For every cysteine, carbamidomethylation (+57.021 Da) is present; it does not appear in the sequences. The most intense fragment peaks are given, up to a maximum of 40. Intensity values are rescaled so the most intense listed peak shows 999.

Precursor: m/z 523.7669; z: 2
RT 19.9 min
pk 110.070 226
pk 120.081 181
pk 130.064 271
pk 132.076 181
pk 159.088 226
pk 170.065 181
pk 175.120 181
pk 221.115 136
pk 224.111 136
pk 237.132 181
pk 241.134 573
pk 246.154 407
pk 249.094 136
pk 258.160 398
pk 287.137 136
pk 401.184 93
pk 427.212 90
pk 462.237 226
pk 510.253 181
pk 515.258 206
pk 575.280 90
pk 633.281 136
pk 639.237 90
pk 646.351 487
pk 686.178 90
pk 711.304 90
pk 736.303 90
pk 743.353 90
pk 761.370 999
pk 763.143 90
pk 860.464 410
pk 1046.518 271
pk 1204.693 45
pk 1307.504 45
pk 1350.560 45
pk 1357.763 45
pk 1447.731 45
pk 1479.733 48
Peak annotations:
175.12: y1
246.15: y2
258.16: a2
401.18: b3
462.24: y4
515.26: prec-17^2+
646.35: y6
761.37: y7
860.46: y8
Leading candidate: WVDALTDAR [0.99]
Theoretical neutral mass: 1045.5193 Da | Precursor error: -0.0 ppm

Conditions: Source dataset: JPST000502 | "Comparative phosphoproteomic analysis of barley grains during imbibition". The sample: organism: Hordeum vulgare; strain: Golden Promise; material: embryo; extract: phosphopeptide enrichment (HAMMOC, titania). Digestion: trypsin. MS used: TripleTOF 5600.